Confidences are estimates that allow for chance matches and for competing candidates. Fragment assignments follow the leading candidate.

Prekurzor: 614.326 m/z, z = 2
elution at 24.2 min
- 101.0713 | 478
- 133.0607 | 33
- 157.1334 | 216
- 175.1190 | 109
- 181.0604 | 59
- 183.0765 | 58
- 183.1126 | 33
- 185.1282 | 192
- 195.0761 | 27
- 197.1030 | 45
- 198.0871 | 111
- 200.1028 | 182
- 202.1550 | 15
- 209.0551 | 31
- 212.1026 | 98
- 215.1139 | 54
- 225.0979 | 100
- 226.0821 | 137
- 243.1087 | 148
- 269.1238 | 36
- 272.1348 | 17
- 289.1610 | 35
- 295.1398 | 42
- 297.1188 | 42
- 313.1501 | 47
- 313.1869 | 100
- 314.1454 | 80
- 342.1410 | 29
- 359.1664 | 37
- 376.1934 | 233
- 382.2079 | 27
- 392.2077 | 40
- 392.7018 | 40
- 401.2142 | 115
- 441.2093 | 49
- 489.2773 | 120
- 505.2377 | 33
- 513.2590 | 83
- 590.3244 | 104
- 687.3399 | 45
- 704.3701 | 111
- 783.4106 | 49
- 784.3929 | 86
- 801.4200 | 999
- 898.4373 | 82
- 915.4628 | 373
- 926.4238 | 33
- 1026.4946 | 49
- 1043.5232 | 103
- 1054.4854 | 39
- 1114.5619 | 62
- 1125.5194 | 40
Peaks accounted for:
* 175.1190 = y1
* 289.1610 = y2
* 376.1934 = y3
* 489.2773 = y4
* 590.3244 = y5
* 704.3701 = y6
* 801.4200 = y7
* 401.2142 = y7++
* 915.4628 = y8
* 1043.5232 = y9
* 1114.5619 = y10
* 185.1282 = b2
* 313.1869 = b3
* 272.1348 = y2-NH3
* 359.1664 = y3-NH3
* 687.3399 = y6-NH3
* 783.4106 = y7-H2O
* 784.3929 = y7-NH3
* 392.2077 = y7-H2O++
* 392.7018 = y7-NH3++
* 898.4373 = y8-NH3
* 1026.4946 = y9-NH3
* 513.2590 = y9-H2O++
* 157.1334 = a2
* 200.1028 = int(AQ)
* 212.1026 = int(NP)
* 215.1139 = int(QN-CO)
* 243.1087 = int(QN)
* 295.1398 = int(PNT-H2O)
* 313.1501 = int(PNT)
* 314.1454 = int(AQN)
* 101.0713 = Imm-Q
Possible identities:
  IAQNPNTLSNR (confident, 99%)
Molecular formula: C50H86N18O18 | Theoretical neutral mass: 1226.6367 Da | Share of listed intensity explained: 82% | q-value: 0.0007 | Order not shown by the fragments: none

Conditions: Sample from Synechococcus elongatus PCC 7942 = FACHB-805. The sample: strain: PCC 7942; material: isolated thylakoid membranes; genotype: wild type; medium: BG11; treatment: growth light (40 µmol photons m-2 s-1); time: 14 days. The proteins underwent trypsin digestion. Measured on Q Exactive.